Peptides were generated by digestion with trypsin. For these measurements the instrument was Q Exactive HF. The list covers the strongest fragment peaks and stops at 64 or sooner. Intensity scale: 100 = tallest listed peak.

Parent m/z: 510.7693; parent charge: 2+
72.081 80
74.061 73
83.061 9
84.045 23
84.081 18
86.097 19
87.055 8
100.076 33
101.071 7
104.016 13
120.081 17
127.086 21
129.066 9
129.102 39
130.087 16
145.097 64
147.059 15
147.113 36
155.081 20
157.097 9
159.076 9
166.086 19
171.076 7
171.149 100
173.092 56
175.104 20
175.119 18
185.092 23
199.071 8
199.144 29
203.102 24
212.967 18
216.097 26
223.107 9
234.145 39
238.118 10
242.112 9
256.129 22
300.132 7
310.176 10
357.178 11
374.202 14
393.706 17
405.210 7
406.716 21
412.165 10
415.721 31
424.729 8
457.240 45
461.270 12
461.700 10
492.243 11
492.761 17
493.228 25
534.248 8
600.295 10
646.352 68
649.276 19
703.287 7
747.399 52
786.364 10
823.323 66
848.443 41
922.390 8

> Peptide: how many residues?
Residues: 10.

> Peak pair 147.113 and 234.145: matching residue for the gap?
The gap comes to 87.032. The residue that fits is serine (S), residue mass 87.032.

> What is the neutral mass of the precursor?
By the relation M = (m/z − 1.00728) × 2, M is 1019.524 Da.

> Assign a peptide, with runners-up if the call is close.
ATTTGQNISK
Estimated probability: 99%

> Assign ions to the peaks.
immonium T (74.061) | y6 (646.352) | a2 (145.097) | b2 (173.092) | y7 (747.399) | y8 (848.443) | y2 (234.145) | y1-H2O (129.102) | y1 (147.113) | y8-H2O++ (415.721) | immonium Q-NH3 (84.045) | b3-H2O (256.129) | b2-H2O (155.081) | immonium L/I (86.097) | immonium K-NH3 (84.081) | y1-NH3 (130.087) | y7++ (374.202) | y4 (461.270) | b4-H2O (357.178) | y8++ (424.729) | immonium N (87.055) | immonium Q (101.071) | internal GQN (300.132)

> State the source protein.
Methylcrotonoyl-CoA carboxylase subunit alpha, mitochondrial (MCCC1, E1BGC1), residues 66 to 75.